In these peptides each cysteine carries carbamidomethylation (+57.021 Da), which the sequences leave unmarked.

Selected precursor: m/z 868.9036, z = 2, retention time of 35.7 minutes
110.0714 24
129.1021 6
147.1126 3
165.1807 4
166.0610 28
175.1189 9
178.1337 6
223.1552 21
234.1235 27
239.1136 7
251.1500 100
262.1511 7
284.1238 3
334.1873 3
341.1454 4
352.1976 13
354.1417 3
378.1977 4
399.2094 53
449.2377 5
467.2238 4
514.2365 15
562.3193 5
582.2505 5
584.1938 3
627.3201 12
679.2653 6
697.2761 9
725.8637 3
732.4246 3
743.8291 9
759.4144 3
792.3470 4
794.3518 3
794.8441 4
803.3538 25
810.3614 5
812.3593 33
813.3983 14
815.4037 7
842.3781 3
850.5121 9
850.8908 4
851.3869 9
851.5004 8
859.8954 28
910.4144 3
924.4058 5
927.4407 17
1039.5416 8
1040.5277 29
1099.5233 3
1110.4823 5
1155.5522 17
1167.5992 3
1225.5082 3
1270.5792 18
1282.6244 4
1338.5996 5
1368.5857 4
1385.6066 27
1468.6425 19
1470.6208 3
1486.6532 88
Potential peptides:
* LHTDDDLNWLDHSR (99%)
Mods: none
Molecular formula: C74H109N23O26
Precursor mass error: +0.7 ppm
Bonds covered: 13 of 13
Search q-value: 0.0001
Order taken from the database: none
Identified fragments: H immonium (110.0714), y1 (175.1189), a2 (223.1552), int. HT (239.1136), b2 (251.1500), y2 (262.1511), b3-H2O (334.1873), b3 (352.1976), int. HTD (354.1417), y3 (399.2094), b4 (467.2238), y4 (514.2365), b5 (582.2505), y5 (627.3201), b6-H2O (679.2653), b6 (697.2761), y12^2 (743.8291), b7-H2O (792.3470), y13-H2O^2 (803.3538), b7 (810.3614), y13^2 (812.3593), y6 (813.3983), parent-H2O^2 (859.8954), y7-NH3 (910.4144), b8 (924.4058), y7 (927.4407), y8 (1040.5277), b9 (1110.4823), y9 (1155.5522), y10 (1270.5792), b11 (1338.5996), y11-NH3 (1368.5857), y11 (1385.6066), y12-H2O (1468.6425), y12 (1486.6532)

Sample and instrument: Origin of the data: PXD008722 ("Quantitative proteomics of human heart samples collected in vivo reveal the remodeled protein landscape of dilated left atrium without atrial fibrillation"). The sample analysed here came from Homo sapiens. Conditions of this sample: material: right atrium biopsy; clinical group: mitral valve regurgitation; fraction: 2. Proteolytic enzyme: trypsin. Acquisition details: instrument Q Exactive, fragmentation HCD.